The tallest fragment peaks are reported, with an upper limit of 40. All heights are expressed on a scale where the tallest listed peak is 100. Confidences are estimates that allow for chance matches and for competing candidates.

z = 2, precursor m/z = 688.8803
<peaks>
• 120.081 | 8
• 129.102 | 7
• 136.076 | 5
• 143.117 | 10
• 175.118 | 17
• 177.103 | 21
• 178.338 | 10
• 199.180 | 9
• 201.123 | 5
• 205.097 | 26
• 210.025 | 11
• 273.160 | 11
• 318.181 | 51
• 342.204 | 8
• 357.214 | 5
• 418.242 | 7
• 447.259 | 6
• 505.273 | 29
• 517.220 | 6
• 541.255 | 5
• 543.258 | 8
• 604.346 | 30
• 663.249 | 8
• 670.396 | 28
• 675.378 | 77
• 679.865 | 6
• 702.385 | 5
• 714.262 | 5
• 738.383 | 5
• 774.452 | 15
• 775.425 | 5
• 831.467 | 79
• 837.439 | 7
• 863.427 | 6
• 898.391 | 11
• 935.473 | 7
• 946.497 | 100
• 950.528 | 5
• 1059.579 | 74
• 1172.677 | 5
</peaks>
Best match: GFILDGVAVSTAAR
Estimated confidence: 0.99
Modifications: none; Theoretical neutral mass: 1375.7460 Da; Error: +0.1 ppm; Backbone bonds with an ion: 10 of 13; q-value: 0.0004; Source protein: Sperm microtubule associated protein 1 (SPMAP1, A8MV24); Protein positions: 14-27; Organism: Homo sapiens; Observed mass: 1375.746 Da
Peak labels: 120.08: imm. F; 175.12: y1; 177.10: a2; 205.10: b2; 318.18: b3; 342.20: int ILD; 357.21: int VAVS; 418.24: y4; 505.27: y5; 604.35: y6; 675.38: y7; 702.39: b7; 774.45: y8; 831.47: y9; 946.50: y10; 1059.58: y11; 1172.68: y12

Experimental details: The sample originates from Homo sapiens. Sample conditions: material: sperm; extract: acid-extracted protamines, gel bands of protamine 1 and 2. The protein sample was treated with trypsin for digestion. Instrument used: Orbitrap Fusion Lumos.